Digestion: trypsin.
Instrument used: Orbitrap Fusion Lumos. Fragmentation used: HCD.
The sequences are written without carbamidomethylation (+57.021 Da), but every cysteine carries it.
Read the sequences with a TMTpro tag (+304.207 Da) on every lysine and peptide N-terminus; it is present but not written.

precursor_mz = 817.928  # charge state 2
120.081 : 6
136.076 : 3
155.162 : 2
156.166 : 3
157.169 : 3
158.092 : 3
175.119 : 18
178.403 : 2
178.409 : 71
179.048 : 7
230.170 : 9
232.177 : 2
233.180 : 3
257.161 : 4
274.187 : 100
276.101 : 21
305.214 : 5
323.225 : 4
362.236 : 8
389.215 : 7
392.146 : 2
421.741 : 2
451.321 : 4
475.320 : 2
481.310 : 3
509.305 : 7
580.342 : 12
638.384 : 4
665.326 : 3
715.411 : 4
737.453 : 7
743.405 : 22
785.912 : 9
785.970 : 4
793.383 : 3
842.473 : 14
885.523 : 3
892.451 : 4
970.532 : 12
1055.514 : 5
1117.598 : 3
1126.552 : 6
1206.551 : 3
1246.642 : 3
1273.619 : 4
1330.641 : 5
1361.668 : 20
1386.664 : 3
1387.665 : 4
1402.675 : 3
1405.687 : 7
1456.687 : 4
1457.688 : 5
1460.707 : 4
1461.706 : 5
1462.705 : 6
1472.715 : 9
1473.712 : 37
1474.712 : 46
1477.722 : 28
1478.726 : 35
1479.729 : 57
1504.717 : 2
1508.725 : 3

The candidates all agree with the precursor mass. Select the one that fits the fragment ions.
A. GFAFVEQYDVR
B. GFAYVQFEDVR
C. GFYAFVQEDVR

B, namely GFAYVQFEDVR. For the b and y ions, the match counts are 11 for A, 18 for B and 12 for C.

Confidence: 99%
Peaks accounted for: 274.187 = y2; 743.405 = b4; 1361.668 = b9; 175.119 = y1; 842.473 = b5; 970.532 = b6; 580.342 = b3; 362.236 = b1; 509.305 = b2; 389.215 = y3; 1126.552 = y9; 120.081 = immonium F; 1055.514 = y8; 305.214 = whole tag; 715.411 = a4; 892.451 = y7; 1273.619 = y10; 257.161 = y2-NH3; 665.326 = y5; 1246.642 = b8; 793.383 = y6; 481.310 = a2; 136.076 = immonium Y; 1117.598 = b7; 158.092 = y1-NH3; 392.146 = int(FED)